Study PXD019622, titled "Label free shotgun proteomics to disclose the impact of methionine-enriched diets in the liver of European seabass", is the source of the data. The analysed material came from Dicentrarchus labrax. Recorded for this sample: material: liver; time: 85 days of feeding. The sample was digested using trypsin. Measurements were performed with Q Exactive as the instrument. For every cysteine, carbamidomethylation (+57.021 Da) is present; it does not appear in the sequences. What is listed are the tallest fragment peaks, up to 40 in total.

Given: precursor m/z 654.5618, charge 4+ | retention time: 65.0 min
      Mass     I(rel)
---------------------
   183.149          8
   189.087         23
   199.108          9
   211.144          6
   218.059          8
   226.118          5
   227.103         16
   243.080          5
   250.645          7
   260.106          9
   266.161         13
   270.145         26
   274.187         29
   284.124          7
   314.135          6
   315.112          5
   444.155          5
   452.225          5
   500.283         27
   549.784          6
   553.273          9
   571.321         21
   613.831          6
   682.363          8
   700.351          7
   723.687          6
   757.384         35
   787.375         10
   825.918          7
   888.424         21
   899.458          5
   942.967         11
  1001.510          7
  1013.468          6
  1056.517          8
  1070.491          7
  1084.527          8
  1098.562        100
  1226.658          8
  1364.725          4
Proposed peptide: STVCGPESFTADHKPLMGEAPEVR, probability 99%
Molecular formula: C111H175N31O38S2
Monoisotopic mass: 2614.2156 Da
Error: +1.0 ppm
Explained intensity: 87%
Protein match: Sarcosine dehydrogenase, mitochondrial (sardh, A0A8C4NZ72)
Position in protein: 375-398
Protein's organism: Dicentrarchus labrax
Measured neutral mass: 2614.218 Da
Peak annotations: int. PL-28 183.149, b2 189.087, int. PE-28 199.108, int. PL 211.144, int. CG 218.059, int. PE 227.103, y4(2+) 250.645, int. VC 260.106, int. HK 266.161, b3-18 270.145, y2 274.187, int. GPE 284.124, int. PES 314.135, int. CGP 315.112, int. CGPE 444.155, int. ADHK 452.225, y4 500.283, y10(2+) 549.784, y5 571.321, y11(2+) 613.831, y12(2+) 682.363, y7 757.384, y15(2+) 825.918, y8 888.424, y16(2+) 899.458, y17(2+) 942.967, y9 1001.510, y20(2+) 1084.527, y10 1098.562, y11 1226.658